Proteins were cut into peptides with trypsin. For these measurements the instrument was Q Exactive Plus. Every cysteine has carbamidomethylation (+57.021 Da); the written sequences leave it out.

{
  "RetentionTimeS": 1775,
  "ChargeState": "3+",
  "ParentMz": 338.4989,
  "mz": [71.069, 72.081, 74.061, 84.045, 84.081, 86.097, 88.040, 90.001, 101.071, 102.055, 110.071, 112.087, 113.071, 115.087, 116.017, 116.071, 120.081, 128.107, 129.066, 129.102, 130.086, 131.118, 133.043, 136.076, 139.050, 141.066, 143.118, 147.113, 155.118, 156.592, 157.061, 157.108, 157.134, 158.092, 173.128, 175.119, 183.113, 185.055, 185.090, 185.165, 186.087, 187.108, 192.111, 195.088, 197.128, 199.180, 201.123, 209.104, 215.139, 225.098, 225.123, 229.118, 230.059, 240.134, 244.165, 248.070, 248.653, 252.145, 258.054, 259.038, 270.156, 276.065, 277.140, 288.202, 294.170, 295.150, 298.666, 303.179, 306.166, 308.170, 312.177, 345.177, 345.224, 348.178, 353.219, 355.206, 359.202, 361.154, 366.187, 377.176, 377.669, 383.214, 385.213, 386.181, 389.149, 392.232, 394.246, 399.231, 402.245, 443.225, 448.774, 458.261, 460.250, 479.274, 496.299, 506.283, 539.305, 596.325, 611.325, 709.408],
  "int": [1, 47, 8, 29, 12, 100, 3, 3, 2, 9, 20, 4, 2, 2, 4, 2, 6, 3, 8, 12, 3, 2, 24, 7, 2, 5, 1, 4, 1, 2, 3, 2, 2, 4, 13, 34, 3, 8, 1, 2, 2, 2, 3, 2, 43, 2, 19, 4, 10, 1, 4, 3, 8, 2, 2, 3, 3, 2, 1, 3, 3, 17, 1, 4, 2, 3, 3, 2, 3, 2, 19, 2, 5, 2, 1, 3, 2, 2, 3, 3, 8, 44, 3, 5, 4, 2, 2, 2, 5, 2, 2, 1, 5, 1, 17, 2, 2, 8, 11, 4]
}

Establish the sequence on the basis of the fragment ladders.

The precursor ion at m/z 338.4989 carries charge 3+, so its neutral mass is 1012.475 Da.

y series (read from the C-terminus; start 19.018, water plus a proton):
y1 175.119: +156.101 = R
y2 312.177: +137.058 = H
y3 383.214: +71.037 = A
y4 496.299: +113.085 = L/I
y5 611.325: +115.026 = D
Last y ion to MH+: 402.16 = residues not identified by this step

Combined: {402.16}DLAHR. These steps give only the mass of each gap. Any L could be I.

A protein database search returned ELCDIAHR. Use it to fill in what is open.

ELC[Carbamidomethyl] accounts for the 402.16 gap (calc. 402.157).
Whole peptide: calculated 1012.476 Da, measured 1012.475.

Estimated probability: 0.99
Peaks accounted for: 86.10 -> Imm-L/I, 383.21 -> y3, 175.12 -> y1, 84.05 -> Imm-E-18, 133.04 -> Imm-C(cam), 110.07 -> Imm-H, 201.12 -> int(DI-28), 312.18 -> y2, 276.07 -> int(CD), 496.30 -> y4, 611.33 -> y5, 215.14 -> a2, 102.06 -> a1, 377.67 -> y6-17(2+), 386.18 -> y6(2+), 158.09 -> y1-17, 112.09 -> Imm-R-17, 209.10 -> int(AH), 225.12 -> b2-18, 389.15 -> int(LCD), 248.07 -> int(CD-28), 295.15 -> y2-17, 192.11 -> y3(2+), 248.65 -> y4(2+), 306.17 -> y5(2+), 366.19 -> y3-17, 377.18 -> y6-18(2+), 88.04 -> Imm-D, 229.12 -> int(DI), 156.59 -> y2(2+), 294.17 -> y2-18, 157.11 -> y1-18, 479.27 -> y4-17